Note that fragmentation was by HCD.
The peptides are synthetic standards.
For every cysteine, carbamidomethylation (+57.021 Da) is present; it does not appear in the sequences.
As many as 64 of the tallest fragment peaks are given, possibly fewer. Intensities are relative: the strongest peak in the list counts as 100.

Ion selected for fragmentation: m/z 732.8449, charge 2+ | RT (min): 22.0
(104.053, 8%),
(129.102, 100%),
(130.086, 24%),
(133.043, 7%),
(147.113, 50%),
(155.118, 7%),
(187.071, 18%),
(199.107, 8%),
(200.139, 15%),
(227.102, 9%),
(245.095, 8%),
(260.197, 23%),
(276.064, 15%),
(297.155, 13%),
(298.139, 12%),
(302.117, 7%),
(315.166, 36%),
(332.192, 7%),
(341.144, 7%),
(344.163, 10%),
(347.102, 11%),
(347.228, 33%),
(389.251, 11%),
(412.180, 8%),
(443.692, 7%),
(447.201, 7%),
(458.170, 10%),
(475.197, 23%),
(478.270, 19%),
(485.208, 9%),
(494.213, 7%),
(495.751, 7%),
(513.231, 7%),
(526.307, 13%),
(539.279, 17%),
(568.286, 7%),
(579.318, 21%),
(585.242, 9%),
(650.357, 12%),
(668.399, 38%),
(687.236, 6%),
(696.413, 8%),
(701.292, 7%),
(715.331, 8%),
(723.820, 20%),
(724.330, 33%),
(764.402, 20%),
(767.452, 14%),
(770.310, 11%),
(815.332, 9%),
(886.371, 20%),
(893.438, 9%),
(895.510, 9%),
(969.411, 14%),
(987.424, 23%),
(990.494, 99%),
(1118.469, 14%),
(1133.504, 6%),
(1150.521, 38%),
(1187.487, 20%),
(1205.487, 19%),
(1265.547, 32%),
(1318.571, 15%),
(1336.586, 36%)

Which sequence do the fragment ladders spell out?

A neutral mass of 1463.675 Da follows from the precursor at m/z 732.8449 with charge 2+.

y series, read from the C-terminus, beginning at water plus a proton (19.018):
y1 147.113: +128.095 = K
y2 260.197: +113.084 = L/I
y3 347.228: +87.031 = S
y4 478.270: +131.042 = M
y5 579.318: +101.048 = T
y6 650.357: +71.039 = A
y7 764.402: +114.045 = N
y8 893.438: +129.036 = E
y9 990.494: +97.056 = P
y10 1150.521: +160.027 = C(+57.02)
y11 1265.547: +115.026 = D
y12 1336.586: +71.039 = A
The last y ion falls 128.10 short of MH+, which corresponds to K

b ions, from the N-terminus, starting at a proton (1.007):
b2 200.139: +199.132 = a gap (could be A + K, in either order)
b3 315.166: +115.027 = D
b4 475.197: +160.031 = C(+57.02)
b6 701.292: +226.095 = a gap (could be E + P, in either order)
b7 815.332: +114.040 = N
b8 886.371: +71.039 = A
b9 987.424: +101.053 = T
b10 1118.469: +131.045 = M
b11 1205.487: +87.018 = S
b12 1318.571: +113.084 = L/I
Between the last b ion and the whole peptide (MH+ - H2O): 128.10 = K

The matched peptide is KADCPENATMSLK, calculated mass 1463.675 Da. The mass differences alone cannot distinguish L from I.

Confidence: very high, 99%
Peak annotations:
| m/z | ion |
|---|---|
| 129.102 | y1-H2O |
| 990.494 | y9 |
| 147.113 | y1 |
| 1150.521 | y10 |
| 1336.586 | y12 |
| 315.166 | b3 |
| 347.228 | y3 |
| 724.330 | parent-NH3^2 |
| 1265.547 | y11 |
| 130.086 | y1-NH3 |
| 260.197 | y2 |
| 475.197 | b4 |
| 987.424 | b9 |
| 579.318 | y5 |
| 764.402 | y7 |
| 886.371 | b8 |
| 1187.487 | b11-H2O |
| 478.270 | y4 |
| 1205.487 | b11 |
| 187.071 | internal AD |
| 276.064 | internal DC |
| 200.139 | b2 |
| 1318.571 | b12 |
| 1118.469 | b10 |
| 969.411 | b9-H2O |
| 297.155 | b3-H2O |
| 650.357 | y6 |
| 298.139 | b3-NH3 |
| 347.102 | internal ADC |
| 458.170 | b4-NH3 |
| 893.438 | y8 |
| 227.102 | internal PE |
| 485.208 | b9-H2O^2 |
| 815.332 | b7 |
| 104.053 | imm(M) |
| 412.180 | internal PENA |
| 199.107 | internal PE-CO |
| 513.231 | internal PENAT |
| 701.292 | b6 |
| 341.144 | internal PEN |
| 443.692 | b8^2 |
| 133.043 | imm(C(cam)) |
| 494.213 | b9^2 |
| 447.201 | a4 |
| 495.751 | y9^2 |
| 1133.504 | y10-NH3 |